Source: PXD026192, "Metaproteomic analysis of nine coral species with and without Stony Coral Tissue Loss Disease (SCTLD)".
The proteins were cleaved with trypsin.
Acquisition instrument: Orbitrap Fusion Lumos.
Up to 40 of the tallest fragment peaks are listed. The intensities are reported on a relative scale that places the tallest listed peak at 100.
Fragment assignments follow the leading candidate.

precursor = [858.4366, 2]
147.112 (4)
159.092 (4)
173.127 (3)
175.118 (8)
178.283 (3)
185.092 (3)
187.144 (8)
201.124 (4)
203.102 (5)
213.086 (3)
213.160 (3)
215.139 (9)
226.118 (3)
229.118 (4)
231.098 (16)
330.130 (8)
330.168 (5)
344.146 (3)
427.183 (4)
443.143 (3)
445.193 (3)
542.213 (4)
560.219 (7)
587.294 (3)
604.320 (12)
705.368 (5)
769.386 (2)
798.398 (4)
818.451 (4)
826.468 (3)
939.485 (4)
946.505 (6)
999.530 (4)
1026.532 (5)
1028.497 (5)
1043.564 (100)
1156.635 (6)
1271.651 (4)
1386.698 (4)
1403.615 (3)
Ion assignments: 175.12 [y1 +R]; 604.32 [y5]; 705.37 [y6 +T]; 818.45 [y7 +L]; 946.51 [y9 +GA]; 1043.56 [y10 +P]; 1156.64 [y11 +I]; 1386.70 [y13 +DD]; 231.10 [b2 +TE]; 330.17 [b3 +V]; 445.19 [b4 +D]; 560.22 [b5 +D]; 587.29 [y5-17]; 1026.53 [y10-17]; 213.09 [b2-18]; 427.18 [b4-18]; 542.21 [b5-18]; 203.10 [a2]; 187.14 [int LT-28]; 201.12 [int EV-28]; 215.14 [int LT]; 226.12 [int PGA]; 229.12 [int EV]; 330.13 [int VDD]; 344.15 [int EVD]
Possible sequences:
#1 TEVDDIPGALTPFQGR (0.99)
Theoretical neutral mass: 1714.8526 Da; Backbone bonds with an ion: 10 of 15; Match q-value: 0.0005; Observed mass: 1714.859 Da